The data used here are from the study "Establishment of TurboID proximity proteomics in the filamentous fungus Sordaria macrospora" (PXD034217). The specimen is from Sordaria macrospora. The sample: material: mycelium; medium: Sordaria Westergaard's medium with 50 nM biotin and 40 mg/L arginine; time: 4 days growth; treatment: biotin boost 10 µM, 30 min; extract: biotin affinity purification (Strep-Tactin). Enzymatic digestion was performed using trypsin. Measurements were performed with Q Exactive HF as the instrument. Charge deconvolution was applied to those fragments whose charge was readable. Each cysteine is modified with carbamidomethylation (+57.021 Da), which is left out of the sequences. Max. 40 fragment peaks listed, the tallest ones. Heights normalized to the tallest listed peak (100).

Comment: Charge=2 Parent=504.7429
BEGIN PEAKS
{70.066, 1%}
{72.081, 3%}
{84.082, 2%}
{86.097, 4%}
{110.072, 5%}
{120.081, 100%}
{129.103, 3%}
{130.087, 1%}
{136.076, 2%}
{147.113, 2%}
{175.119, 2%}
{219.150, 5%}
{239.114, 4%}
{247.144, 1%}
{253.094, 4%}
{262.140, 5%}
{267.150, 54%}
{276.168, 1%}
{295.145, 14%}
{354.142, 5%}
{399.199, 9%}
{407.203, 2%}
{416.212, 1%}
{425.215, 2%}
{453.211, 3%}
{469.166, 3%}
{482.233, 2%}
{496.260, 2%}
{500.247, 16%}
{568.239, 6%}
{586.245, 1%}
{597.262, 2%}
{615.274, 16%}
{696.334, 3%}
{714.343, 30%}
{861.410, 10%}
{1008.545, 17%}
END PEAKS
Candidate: FFVDTHDK (99%)
Formula: C47H65N11O14
Theoretical neutral mass: 1007.4712 Da
Precursor mass error: +0.0 ppm
Cleavages seen: 7 of 7
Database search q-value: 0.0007
Precursor neutral mass: 1007.471 Da
What each peak is:
- 72.081: imm. V
- 84.082: imm. K-NH3
- 110.072: imm. H
- 120.081: imm. F
- 129.103: y1-H2O
- 130.087: y1-NH3
- 147.113: y1
- 219.150: internal-FV-CO
- 239.114: internal-TH
- 247.144: internal-FV
- 253.094: internal-HD
- 262.140: y2
- 267.150: a2
- 295.145: b2
- 354.142: internal-DTH
- 399.199: y3
- 453.211: internal-VDTH
- 469.166: internal-DTHD
- 482.233: y4-H2O
- 500.247: y4
- 597.262: y5-H2O
- 615.274: y5
- 696.334: y6-H2O
- 714.343: y6
- 861.410: y7